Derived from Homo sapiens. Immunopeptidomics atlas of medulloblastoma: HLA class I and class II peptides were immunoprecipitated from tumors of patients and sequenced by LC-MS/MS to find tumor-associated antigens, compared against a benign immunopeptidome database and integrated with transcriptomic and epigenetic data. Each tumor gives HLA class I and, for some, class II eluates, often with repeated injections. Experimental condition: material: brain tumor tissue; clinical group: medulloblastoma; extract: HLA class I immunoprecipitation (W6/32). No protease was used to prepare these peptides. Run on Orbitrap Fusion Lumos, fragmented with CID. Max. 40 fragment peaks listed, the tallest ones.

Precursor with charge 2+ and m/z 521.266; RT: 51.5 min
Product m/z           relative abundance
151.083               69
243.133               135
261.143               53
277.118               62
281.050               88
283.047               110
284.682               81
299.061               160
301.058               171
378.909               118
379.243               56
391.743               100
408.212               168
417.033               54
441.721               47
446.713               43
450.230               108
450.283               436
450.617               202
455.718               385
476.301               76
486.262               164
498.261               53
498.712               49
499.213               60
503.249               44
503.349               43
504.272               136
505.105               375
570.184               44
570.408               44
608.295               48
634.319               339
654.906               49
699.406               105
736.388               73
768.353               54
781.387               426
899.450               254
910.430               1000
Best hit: AAYKEAFEI [0.99]
Formula: C49H72N10O15; Explained intensity: 51%; Bonds covered: 6 of 8; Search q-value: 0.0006; Protein's organism: Homo sapiens; Order not fixed by the main ion series: E5-A6
Explained peaks:
261.143  y2 +EI
408.212  y3 +F
608.295  y5 +EA
736.388  y6 +K
899.450  y7 +Y
450.230  y7(2+)
634.319  b6
781.387  b7 +F
910.430  b8 +E
455.718  b8(2+)
243.133  y2-H2O
446.713  b8-H2O(2+)
277.118  int. FE